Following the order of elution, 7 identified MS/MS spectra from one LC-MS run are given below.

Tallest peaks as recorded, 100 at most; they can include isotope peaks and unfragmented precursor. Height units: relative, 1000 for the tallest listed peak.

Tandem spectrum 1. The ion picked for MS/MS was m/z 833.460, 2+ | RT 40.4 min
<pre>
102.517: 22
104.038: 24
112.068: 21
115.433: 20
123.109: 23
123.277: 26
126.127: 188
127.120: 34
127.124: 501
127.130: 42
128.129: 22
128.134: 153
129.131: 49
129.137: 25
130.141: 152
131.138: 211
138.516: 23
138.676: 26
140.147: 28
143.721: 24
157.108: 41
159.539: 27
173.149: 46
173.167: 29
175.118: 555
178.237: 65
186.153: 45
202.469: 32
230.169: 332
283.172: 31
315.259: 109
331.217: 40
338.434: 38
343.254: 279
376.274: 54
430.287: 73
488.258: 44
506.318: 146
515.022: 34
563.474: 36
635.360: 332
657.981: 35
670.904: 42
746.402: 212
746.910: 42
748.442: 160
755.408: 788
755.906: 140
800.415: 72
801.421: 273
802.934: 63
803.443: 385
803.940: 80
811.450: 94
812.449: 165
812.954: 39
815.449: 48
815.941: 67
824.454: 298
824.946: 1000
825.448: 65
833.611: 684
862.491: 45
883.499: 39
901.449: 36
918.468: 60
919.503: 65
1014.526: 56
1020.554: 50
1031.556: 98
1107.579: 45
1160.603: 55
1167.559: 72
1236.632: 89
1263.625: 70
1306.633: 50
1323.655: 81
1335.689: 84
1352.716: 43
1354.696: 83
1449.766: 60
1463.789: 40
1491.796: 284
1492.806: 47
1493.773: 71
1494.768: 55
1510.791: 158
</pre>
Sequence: [TMT6plex]-LYEIGGGTSEVRR (confidence 99%)
Molecular formula: C69[13C]4H121N20[15N]O23
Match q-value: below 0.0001
Species: Felis catus
What each peak is: 175.12 is y1+ +R; 331.22 is y2+ +R; 430.29 is y3+ +V; 918.47 is y9+; 1031.56 is y10+ +I; 1160.60 is y11+ +E; 1323.66 is y12+ +Y; 343.25 is b1+ +[TMT6plex]-L; 506.32 is b2+ +Y; 635.36 is b3+ +E; 748.44 is b4+ +I; 862.49 is b6+ +GG; 919.50 is b7+ +G; 1020.55 is b8+ +T; 1107.58 is b9+ +S; 1236.63 is b10+ +E; 1335.69 is b11+ +V; 1491.80 is b12+ +R; 746.40 is b12++; 157.11 is y1-H2O+; 901.45 is y9-NH3+; 1014.53 is y10-NH3+; 1306.63 is y12-NH3+; 315.26 is a1+; 824.45 is precursor-H2O++; 824.95 is precursor-NH3++; 230.17 is whole tag; 126.13 is tag reporter; 127.12 is tag reporter; 127.12 is tag reporter; 127.13 is tag reporter; 128.13 is tag reporter; 128.13 is tag reporter; 129.13 is tag reporter; 129.14 is tag reporter; 130.14 is tag reporter; 131.14 is tag reporter; 746.91 is b12++ isotope; 825.45 is precursor-NH3++ isotope; 1492.81 is b12+ isotope

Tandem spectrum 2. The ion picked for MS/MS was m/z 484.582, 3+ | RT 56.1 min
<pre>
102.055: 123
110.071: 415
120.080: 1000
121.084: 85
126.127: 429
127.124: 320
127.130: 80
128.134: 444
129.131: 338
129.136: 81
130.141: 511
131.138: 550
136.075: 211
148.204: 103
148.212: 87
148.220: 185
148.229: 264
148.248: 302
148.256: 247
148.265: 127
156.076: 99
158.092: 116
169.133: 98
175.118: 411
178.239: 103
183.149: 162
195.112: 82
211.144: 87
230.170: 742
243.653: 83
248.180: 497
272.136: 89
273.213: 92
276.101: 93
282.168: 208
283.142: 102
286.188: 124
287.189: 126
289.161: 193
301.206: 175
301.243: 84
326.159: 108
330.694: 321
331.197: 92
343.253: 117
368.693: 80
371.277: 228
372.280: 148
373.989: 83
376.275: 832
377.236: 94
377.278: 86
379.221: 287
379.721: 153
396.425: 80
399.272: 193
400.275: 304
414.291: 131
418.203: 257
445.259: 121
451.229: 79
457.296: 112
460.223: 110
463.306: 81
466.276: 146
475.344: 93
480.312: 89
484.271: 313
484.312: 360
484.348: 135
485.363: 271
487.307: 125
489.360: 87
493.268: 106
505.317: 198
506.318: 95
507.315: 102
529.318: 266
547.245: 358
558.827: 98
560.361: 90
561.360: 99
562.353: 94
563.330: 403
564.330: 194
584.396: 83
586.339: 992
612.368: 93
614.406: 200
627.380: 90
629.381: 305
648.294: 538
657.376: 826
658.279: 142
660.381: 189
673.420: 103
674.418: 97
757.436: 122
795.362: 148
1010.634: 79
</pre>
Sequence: [TMT6plex]-ALDGAFTEENR (confidence 99%)
Molecular formula: C59[13C]4H99N16[15N]O22
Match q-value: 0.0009
Species: Felis catus
What each peak is: 175.12 is y1+ +R; 289.16 is y2+ +N; 418.20 is y3+ +E; 547.25 is y4+ +E; 648.29 is y5+ +T; 795.36 is y6+ +F; 301.21 is b1+ +[TMT6plex]-A; 414.29 is b2+ +L; 529.32 is b3+ +D; 586.34 is b4+ +G; 657.38 is b5+ +A; 158.09 is y1-NH3+; 272.14 is y2-NH3+; 273.21 is a1+; 629.38 is a5+; 102.06 is immonium E; 120.08 is immonium F; 230.17 is whole tag; 126.13 is tag reporter; 127.12 is tag reporter; 127.13 is tag reporter; 128.13 is tag reporter; 129.13 is tag reporter; 129.14 is tag reporter; 130.14 is tag reporter; 131.14 is tag reporter; 121.08 is immonium F isotope

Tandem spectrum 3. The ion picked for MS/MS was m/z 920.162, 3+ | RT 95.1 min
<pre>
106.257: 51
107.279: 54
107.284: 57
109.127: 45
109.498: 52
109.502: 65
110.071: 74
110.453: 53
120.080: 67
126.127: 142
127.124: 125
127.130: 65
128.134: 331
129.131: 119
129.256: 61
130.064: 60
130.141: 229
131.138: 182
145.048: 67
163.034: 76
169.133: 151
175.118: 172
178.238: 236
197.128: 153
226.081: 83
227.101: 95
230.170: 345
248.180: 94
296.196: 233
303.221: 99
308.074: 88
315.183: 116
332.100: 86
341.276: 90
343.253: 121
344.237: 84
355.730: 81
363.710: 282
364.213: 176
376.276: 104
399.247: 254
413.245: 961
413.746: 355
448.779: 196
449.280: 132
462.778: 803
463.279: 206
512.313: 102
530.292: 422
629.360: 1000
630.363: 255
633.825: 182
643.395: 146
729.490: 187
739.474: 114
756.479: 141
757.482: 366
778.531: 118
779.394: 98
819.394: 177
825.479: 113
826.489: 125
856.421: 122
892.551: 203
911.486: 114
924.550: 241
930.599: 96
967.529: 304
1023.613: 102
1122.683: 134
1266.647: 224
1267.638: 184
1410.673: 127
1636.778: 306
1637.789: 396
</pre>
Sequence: [TMT6plex]-YHVPVVVVPEGSPSDTHEQAILR (confidence 99%)
Molecular formula: C121[13C]4H197N32[15N]O37
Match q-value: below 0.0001
Species: Felis catus
What each peak is: 175.12 is y1+ +R; 967.53 is y8+; 1266.65 is y11+ +PSD; 633.83 is y11++; 1636.78 is y15+; 530.29 is b2+ +[TMT6plex]-YH; 629.36 is b3+ +V; 315.18 is b3++; 363.71 is b4++ +P; 825.48 is b5+ +V; 413.25 is b5++; 924.55 is b6+ +V; 462.78 is b6++; 1023.61 is b7+ +V; 512.31 is b7++; 1122.68 is b8+ +V; 169.13 is internal VP-CO; 197.13 is internal VP; 227.10 is internal PE; 296.20 is internal VPV; 110.07 is immonium H; 230.17 is whole tag; 126.13 is tag reporter; 127.12 is tag reporter; 127.13 is tag reporter; 128.13 is tag reporter; 129.13 is tag reporter; 130.14 is tag reporter; 131.14 is tag reporter; 364.21 is b4++ isotope; 413.75 is b5++ isotope; 463.28 is b6++ isotope; 630.36 is b3+ isotope; 1637.79 is y15+ isotope

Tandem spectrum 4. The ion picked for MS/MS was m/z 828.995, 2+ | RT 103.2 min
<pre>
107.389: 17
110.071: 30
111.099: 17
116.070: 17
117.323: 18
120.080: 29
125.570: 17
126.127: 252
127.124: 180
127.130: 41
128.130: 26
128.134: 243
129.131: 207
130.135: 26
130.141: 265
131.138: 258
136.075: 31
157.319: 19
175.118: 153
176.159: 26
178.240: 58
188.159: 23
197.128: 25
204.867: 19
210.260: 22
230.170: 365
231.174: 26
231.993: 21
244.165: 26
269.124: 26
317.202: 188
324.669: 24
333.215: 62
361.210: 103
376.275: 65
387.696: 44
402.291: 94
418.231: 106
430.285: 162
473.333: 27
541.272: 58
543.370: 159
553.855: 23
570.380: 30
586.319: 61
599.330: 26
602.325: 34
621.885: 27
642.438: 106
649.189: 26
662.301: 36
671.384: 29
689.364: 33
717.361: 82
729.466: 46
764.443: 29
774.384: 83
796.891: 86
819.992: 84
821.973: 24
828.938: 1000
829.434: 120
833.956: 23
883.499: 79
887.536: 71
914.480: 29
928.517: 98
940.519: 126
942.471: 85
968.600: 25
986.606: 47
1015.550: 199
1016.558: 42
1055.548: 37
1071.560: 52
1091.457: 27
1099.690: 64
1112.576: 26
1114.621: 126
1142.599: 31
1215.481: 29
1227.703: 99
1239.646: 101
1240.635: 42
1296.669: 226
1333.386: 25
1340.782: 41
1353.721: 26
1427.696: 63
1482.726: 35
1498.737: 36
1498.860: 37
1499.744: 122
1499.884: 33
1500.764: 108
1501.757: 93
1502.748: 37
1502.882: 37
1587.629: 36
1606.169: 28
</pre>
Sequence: [TMT6plex]-SIIVSGTVLPSAQR (confidence 99%)
Molecular formula: C70[13C]4H130N19[15N]O22
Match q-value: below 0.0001
What each peak is: 175.12 is y1+ +R; 671.38 is y6+; 928.52 is y9+ +GTV; 1015.55 is y10+ +S; 1114.62 is y11+ +V; 1227.70 is y12+ +I; 1340.78 is y13+ +I; 317.20 is b1+ +[TMT6plex]-S; 430.29 is b2+ +I; 543.37 is b3+ +I; 642.44 is b4+ +V; 729.47 is b5+ +S; 887.54 is b7+ +GT; 986.61 is b8+ +V; 1099.69 is b9+ +L; 541.27 is y5-NH3+; 968.60 is b8-H2O+; 402.29 is a2+; 819.99 is precursor-H2O++; 230.17 is whole tag; 126.13 is tag reporter; 127.12 is tag reporter; 127.13 is tag reporter; 128.13 is tag reporter; 128.13 is tag reporter; 129.13 is tag reporter; 130.14 is tag reporter; 130.14 is tag reporter; 131.14 is tag reporter; 231.17 is whole tag isotope; 1016.56 is y10+ isotope
Looks chimeric with: [TMT6plex]-MGPAMGPALGAGIER, charge 2, m/z 828.94; its peaks: 418.23 is b2+; 586.32 is b4+; 602.33 is y6+; 717.36 is b5+; 774.38 is b6+; 883.50 is y9+; 940.52 is y10+; 942.47 is b8+; 1071.56 is y11+; 1112.58 is b10+; 1142.60 is y12+; 1239.65 is y13+; 1240.64 is b12+; 1296.67 is y14+; 1353.72 is b13+

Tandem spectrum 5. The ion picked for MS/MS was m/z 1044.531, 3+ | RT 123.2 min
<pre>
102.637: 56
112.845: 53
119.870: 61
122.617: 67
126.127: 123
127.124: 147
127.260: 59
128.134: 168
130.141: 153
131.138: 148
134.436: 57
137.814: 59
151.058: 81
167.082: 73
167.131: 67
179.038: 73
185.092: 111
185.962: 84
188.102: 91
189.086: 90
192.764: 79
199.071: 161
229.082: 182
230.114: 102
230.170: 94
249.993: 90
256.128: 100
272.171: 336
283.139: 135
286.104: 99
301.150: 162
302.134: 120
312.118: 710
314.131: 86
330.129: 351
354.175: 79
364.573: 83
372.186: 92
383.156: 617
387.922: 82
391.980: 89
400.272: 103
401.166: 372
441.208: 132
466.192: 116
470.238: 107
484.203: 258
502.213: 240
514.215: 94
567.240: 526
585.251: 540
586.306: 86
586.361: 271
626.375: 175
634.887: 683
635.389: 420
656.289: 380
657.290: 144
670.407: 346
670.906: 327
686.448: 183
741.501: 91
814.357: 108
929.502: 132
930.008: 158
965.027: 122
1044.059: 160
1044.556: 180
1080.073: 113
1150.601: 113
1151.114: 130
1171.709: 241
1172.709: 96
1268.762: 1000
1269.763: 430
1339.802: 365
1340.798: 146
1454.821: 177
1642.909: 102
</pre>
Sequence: [Acetyl]-ADTATTASAAAASAANTSTDAPPFQLGK[TMT6plex]PR (confidence 99%)
Molecular formula: C130[13C]4H216N37[15N]O48
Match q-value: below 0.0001
Species: Felis catus
What each peak is: 272.17 is y2+ +PR; 686.45 is y4+ +GK[TMT6plex]; 400.27 is y5++ +L; 1171.71 is y8+ +PFQ; 586.36 is y8++; 1268.76 is y9+ +P; 634.89 is y9++; 1339.80 is y10+ +A; 670.41 is y10++; 1454.82 is y11+ +D; 1642.91 is y13+ +ST; 929.50 is y15++ +NT; 965.03 is y16++ +A; 1150.60 is y21++; 229.08 is b2+ +[Acetyl]-AD; 330.13 is b3+ +T; 401.17 is b4+ +A; 502.21 is b5+ +T; 626.38 is y9-NH3++; 312.12 is b3-H2O+; 383.16 is b4-H2O+; 484.20 is b5-H2O+; 585.25 is b6-H2O+; 656.29 is b7-H2O+; 814.36 is b9-H2O+; 302.13 is a3+; 189.09 is internal TS; 230.11 is internal ASA; 301.15 is internal ASAA; 470.24 is internal PPFQ; 230.17 is whole tag; 126.13 is tag reporter; 127.12 is tag reporter; 128.13 is tag reporter; 130.14 is tag reporter; 131.14 is tag reporter; 635.39 is y9++ isotope; 657.29 is b7-H2O+ isotope; 670.91 is y10++ isotope; 930.01 is y15++ isotope; 1172.71 is y8+ isotope; 1269.76 is y9+ isotope; 1340.80 is y10+ isotope

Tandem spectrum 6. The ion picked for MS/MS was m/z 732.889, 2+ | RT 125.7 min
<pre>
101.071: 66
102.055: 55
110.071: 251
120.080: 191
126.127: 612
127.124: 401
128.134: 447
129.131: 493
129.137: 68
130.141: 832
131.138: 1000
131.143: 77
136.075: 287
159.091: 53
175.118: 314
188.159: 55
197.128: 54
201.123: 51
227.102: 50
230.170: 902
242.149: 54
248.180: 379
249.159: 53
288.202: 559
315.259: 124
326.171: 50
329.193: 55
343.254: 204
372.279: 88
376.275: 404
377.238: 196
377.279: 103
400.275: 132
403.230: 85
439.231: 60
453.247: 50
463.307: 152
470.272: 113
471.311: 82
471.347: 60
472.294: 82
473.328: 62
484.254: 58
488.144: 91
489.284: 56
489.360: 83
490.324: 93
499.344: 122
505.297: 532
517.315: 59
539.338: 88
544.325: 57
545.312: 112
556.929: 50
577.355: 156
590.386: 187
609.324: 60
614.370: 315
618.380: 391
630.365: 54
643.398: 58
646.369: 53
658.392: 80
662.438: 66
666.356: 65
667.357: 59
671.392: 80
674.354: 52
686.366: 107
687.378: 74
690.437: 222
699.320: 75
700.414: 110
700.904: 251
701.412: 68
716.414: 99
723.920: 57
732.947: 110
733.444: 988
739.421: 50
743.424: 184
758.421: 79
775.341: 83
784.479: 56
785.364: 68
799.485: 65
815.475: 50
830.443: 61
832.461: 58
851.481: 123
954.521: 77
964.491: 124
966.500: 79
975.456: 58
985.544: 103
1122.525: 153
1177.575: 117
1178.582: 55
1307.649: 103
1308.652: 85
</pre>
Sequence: [TMT6plex]-IFSIPC[Carbamidomethyl]DDIR (confidence 99%)
Molecular formula: C62[13C]4H106N15[15N]O19S
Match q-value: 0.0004
Species: Felis catus
What each peak is: 175.12 is y1+ +R; 288.20 is y2+ +I; 403.23 is y3+ +D; 775.34 is y6+ +PC[Carbamidomethyl]D; 975.46 is y8+ +SI; 1122.53 is y9+ +F; 343.25 is b1+ +[TMT6plex]-I; 490.32 is b2+ +F; 577.36 is b3+ +S; 690.44 is b4+ +I; 1177.58 is b8+; 315.26 is a1+; 488.14 is internal PC[Carbamidomethyl]DD; 120.08 is immonium F; 230.17 is whole tag; 126.13 is tag reporter; 127.12 is tag reporter; 128.13 is tag reporter; 129.13 is tag reporter; 129.14 is tag reporter; 130.14 is tag reporter; 131.14 is tag reporter; 131.14 is tag reporter; 1178.58 is b8+ isotope

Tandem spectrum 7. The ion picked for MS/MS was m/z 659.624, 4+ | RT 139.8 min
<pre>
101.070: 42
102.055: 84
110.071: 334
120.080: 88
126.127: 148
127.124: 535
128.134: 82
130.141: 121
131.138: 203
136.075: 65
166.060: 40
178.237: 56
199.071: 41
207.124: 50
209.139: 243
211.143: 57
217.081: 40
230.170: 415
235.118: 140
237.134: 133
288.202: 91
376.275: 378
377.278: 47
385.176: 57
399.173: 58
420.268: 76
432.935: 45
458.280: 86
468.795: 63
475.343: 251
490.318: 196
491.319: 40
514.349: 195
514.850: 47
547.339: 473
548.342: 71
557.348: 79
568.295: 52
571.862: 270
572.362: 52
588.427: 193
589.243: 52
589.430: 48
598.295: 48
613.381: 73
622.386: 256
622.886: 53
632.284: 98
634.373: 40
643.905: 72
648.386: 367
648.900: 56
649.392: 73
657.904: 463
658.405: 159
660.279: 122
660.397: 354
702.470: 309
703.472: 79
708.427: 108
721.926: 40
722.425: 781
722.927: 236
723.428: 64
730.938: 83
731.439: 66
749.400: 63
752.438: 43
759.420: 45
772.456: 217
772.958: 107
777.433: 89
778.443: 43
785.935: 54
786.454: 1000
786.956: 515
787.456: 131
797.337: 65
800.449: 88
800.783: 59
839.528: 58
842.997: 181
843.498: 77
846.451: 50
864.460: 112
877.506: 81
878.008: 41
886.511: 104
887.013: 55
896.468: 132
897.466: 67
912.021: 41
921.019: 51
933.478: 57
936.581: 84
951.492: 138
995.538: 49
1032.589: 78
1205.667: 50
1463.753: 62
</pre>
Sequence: [TMT6plex]-IDVLK[TMT6plex]DTAEQISSETGNK[TMT6plex] (confidence 99%)
Molecular formula: C105[13C]12H198N25[15N]3O39
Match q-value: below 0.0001
Species: Felis catus
What each peak is: 376.28 is y1+ +K[TMT6plex]; 490.32 is y2+ +N; 547.34 is y3+ +G; 648.39 is y4+ +T; 777.43 is y5+ +E; 864.46 is y6+ +S; 951.49 is y7+ +S; 458.28 is b2+ +[TMT6plex]-ID; 557.35 is b3+ +V; 514.35 is b5++ +LK[TMT6plex]; 571.86 is b6++ +D; 622.39 is b7++ +T; 657.90 is b8++ +A; 722.43 is b9++ +E; 786.45 is b10++ +Q; 843.00 is b11++ +I; 886.51 is b12++ +S; 759.42 is y5-H2O+; 846.45 is y6-H2O+; 933.48 is y7-H2O+; 613.38 is b7-H2O++; 648.90 is b8-H2O++; 877.51 is b12-H2O++; 921.02 is b13-H2O++; 199.07 is internal DT-H2O; 217.08 is internal DT; 101.07 is immonium Q; 102.06 is immonium E; 230.17 is whole tag; 126.13 is tag reporter; 127.12 is tag reporter; 128.13 is tag reporter; 130.14 is tag reporter; 131.14 is tag reporter; 377.28 is y1+ isotope; 491.32 is y2+ isotope; 514.85 is b5++ isotope; 548.34 is y3+ isotope; 572.36 is b6++ isotope; 622.89 is b7++ isotope; 649.39 is y4+ isotope; 658.41 is b8++ isotope; 722.93 is b9++ isotope; 723.43 is b9++ 2nd isotope; 778.44 is y5+ isotope; 786.96 is b10++ isotope; 787.46 is b10++ 2nd isotope; 843.50 is b11++ isotope; 878.01 is b12-H2O++ isotope; 887.01 is b12++ isotope

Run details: The sample is from Felis catus. Sample details: material: kidney cortex. Proteins were proteolysed with trypsin. Spectra were acquired on Orbitrap Fusion Lumos.